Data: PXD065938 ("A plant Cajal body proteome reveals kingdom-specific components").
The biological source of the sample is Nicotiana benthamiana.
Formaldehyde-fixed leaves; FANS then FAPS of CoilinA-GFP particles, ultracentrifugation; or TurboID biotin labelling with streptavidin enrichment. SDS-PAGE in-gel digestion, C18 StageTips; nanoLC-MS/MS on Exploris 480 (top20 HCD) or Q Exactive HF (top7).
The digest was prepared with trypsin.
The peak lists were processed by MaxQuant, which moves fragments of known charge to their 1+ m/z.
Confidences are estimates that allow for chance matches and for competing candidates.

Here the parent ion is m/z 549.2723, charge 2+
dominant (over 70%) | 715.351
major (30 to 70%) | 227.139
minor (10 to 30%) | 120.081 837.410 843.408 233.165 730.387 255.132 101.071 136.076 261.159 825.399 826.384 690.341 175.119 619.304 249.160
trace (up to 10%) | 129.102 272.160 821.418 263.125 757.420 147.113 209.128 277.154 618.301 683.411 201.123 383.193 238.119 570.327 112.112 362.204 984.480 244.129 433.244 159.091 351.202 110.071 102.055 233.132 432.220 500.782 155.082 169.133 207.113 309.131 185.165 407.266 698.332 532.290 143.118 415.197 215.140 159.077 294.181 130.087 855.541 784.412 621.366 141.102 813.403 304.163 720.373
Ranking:
1. (+26.02)-DIQPWQER, probability 0.85
Modified residues: an acetaldehyde adduct on the N-terminus; Observed mass: 1096.530 Da
Interpreted peaks: 175.119 (y1 +R), 304.163 (y2 +E), 432.220 (y3 +Q), 618.301 (y4 +W), 715.351 (y5 +P), 843.408 (y6 +Q), 255.132 (b2 +(+26.02)-DI), 383.193 (b3 +Q), 415.197 (y3-17), 698.332 (y5-17), 825.399 (y6-18), 826.384 (y6-17), 227.139 (a2), 101.071 (immonium Q), 102.055 (immonium E), 159.091 (immonium W)